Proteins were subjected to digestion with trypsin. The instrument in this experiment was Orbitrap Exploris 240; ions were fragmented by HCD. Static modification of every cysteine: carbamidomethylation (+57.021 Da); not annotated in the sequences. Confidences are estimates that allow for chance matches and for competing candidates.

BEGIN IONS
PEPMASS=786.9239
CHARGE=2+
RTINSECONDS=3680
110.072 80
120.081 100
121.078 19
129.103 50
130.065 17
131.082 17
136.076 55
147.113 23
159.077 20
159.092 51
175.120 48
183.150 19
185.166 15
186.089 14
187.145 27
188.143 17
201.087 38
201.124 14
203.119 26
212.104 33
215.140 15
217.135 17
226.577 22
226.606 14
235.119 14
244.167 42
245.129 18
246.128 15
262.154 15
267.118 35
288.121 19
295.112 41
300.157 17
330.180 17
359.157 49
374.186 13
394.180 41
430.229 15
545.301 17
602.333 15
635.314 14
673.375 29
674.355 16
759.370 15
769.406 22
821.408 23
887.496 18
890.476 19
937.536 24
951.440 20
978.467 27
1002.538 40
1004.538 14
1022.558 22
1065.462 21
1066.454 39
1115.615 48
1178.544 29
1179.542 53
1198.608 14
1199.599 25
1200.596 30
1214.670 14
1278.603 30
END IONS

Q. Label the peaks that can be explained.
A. {"129.103": "y1-H2O", "131.082": "a2", "147.113": "y1", "159.077": "b2", "212.104": "b3-H2O", "244.167": "y2", "288.121": "internal-SAE", "300.157": "internal-AEV", "359.157": "b4", "602.333": "y5", "673.375": "y6", "887.496": "y8", "1002.538": "y9", "1115.615": "y10", "1214.670": "y11"}

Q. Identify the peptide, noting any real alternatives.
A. ASAEVIDTLAMNLPK
Estimated probability: 0.99

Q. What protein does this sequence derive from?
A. ARM repeat superfamily protein (IMB4, Q8W498), residues 318 to 332 (not unique: other genes encoding it, 3).

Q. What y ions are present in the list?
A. y1, y2, y5, y6, y8, y9, y10 and y11.

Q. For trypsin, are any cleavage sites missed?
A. No, none.

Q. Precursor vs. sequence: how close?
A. Against the calculated m/z of 786.9187, the error is +6.6 ppm.